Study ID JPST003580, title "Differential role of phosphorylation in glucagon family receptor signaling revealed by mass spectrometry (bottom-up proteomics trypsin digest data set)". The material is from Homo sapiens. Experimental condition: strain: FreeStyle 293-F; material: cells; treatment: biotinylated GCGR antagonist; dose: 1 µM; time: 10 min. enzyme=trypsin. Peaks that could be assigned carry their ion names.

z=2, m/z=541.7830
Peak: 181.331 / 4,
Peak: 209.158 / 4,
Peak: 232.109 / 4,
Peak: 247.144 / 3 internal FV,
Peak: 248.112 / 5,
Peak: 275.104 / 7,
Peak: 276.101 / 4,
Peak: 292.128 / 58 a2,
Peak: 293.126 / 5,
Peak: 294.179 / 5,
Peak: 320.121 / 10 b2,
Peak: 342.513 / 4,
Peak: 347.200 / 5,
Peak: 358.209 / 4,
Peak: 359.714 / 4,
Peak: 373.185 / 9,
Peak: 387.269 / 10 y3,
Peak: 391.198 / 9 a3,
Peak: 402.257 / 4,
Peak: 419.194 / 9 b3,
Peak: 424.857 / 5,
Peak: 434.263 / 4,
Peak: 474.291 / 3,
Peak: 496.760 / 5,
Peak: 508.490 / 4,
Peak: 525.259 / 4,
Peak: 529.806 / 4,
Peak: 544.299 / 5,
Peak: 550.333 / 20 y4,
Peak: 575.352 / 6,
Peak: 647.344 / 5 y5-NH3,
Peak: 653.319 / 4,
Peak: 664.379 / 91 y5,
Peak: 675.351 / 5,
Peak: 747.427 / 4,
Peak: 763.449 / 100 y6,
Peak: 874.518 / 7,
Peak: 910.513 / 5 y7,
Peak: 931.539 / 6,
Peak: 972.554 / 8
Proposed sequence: [Carbamidomethyl]-DFVNYLVR (confidence 0.80) / D[Carbamidomethyl]FVNYLVR (confidence 0.10)
These differ only in where the modification sits.